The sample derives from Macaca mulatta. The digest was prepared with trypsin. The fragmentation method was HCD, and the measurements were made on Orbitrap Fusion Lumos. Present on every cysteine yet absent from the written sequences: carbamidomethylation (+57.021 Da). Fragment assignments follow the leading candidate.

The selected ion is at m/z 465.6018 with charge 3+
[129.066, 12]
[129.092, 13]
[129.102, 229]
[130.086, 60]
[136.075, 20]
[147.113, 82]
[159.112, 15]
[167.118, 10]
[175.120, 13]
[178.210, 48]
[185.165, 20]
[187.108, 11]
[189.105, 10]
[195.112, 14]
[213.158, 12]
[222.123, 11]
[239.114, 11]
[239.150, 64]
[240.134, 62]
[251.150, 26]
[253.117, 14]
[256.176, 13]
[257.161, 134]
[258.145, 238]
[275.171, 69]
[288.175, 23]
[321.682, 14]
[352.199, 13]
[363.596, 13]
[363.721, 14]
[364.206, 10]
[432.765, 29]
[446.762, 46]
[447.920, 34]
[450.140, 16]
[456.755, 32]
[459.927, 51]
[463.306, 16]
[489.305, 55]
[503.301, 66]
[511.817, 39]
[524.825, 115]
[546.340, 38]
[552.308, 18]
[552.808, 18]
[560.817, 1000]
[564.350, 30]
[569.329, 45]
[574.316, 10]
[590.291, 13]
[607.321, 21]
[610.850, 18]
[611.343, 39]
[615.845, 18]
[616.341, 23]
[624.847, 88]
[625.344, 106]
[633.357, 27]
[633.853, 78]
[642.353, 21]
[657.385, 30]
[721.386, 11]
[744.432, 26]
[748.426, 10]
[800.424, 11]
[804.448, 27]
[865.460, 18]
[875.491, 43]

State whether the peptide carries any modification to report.
No.

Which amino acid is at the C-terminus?
Lysine, written K.

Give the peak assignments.
| m/z | ion |
|---|---|
| 147.113 | y1 +K |
| 275.171 | y2 +Q |
| 574.316 | y5 +ALD |
| 721.386 | y6 +F |
| 256.176 | b2 +VR |
| 288.175 | b4++ +YR |
| 446.762 | b7++ +VFA |
| 503.301 | b8++ +L |
| 560.817 | b9++ +D |
| 624.847 | b10++ +Q |
| 129.102 | y1-H2O |
| 130.086 | y1-NH3 |
| 257.161 | y2-H2O |
| 258.145 | y2-NH3 |
| 352.199 | y6-H2O++ |
| 239.150 | b2-NH3 |
| 657.385 | b5-NH3 |
| 804.448 | b6-NH3 |
| 875.491 | b7-NH3 |
| 552.308 | b9-NH3++ |
| 615.845 | b10-H2O++ |
| 616.341 | b10-NH3++ |
| 459.927 | p-NH3+++ |
| 136.075 | immonium Y |
| 552.808 | b9-NH3++ isotope |
| 625.344 | b10++ isotope |

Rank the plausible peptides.
VRYRVFALDQK (prob. 99%)

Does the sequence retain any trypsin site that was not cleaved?
2 in total, after R2 and R4.

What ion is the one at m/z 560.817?
The ion b9++ accounts for m/z 560.817: the first 9 residues (VRYRVFALD), charge 2+.